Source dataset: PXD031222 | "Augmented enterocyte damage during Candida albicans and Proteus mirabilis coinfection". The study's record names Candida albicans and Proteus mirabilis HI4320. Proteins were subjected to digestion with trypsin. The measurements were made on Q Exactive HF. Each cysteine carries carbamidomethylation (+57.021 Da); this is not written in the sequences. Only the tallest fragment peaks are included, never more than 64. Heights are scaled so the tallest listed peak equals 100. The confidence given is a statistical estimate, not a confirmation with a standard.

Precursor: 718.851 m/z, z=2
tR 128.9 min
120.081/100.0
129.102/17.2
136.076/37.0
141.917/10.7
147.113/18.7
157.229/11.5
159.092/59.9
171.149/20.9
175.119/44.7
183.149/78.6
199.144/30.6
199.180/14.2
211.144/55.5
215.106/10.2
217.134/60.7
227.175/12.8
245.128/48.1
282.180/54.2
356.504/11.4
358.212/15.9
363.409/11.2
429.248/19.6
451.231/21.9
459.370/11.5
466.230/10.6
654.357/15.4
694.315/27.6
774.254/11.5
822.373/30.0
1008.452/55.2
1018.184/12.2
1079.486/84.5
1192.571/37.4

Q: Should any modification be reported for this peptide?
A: Negative.

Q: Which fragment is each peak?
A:
ion	m/z
y1 +R	175.119
y3 +FE	451.231
y5 +NE	694.315
y6 +Q	822.373
y7 +W	1008.452
y8 +A	1079.486
y9 +L	1192.571
b2 +FP	245.128
b3 +L	358.212
b4 +A	429.248
a2	217.134
PL-CO internal	183.149
PL internal	211.144
PLA internal	282.180
immonium F	120.081
immonium W	159.092

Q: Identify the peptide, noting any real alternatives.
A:
  FPLAWQNEFER - 99%

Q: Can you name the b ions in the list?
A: b2, b3 and b4.

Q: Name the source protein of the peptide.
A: peptidoglycan lytic exotransglycosylase (slt, B4EY49, Proteus mirabilis), residues 470 to 480.

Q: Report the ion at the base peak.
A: What appears at m/z 120.081 is immonium F, namely the immonium ion of phenylalanine.